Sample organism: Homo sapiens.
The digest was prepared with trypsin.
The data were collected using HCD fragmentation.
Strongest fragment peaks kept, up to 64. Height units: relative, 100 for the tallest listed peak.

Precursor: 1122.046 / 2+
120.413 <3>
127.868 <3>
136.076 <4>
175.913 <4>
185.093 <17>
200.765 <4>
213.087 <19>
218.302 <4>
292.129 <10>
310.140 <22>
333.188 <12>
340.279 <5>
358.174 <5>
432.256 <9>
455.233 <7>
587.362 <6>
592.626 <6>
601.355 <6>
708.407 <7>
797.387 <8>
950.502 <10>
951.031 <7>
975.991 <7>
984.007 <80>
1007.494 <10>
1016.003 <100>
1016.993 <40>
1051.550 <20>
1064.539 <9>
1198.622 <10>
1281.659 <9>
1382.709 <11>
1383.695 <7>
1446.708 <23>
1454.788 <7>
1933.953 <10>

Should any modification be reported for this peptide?
Yes, the following: oxidation on M9.

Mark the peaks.
mz,ion
333.188,y3
432.256,y4
708.407,y6
950.502,y9
1051.550,y10
1198.622,y11
1446.708,y13
1933.953,y17
1016.003,y18²⁺
1064.539,y19²⁺
213.087,b2
310.140,b3
797.387,b7
1281.659,y12-CH4SO
1382.709,y13-CH4SO
984.007,y18-CH4SO²⁺
1007.494,y18-NH3²⁺
292.129,b3-H2O
185.093,a2
358.174,internal PPY
455.233,internal PPPY
136.076,immonium Y

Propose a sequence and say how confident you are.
{"DPPPYNLTM(ox)FTGNAYIVASR": "99%"}

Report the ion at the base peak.
Identity of m/z 1016.003: y18²⁺ - the last 18 residues (PPYNLTMFTGNAYIVASR), charge 2+.

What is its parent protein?
Beta-1,3-galactosyl-O-glycosyl-glycoprotein beta-1,6-N-acetylglucosaminyltransferase 3 (GCNT3, O95395), residues 284 to 303.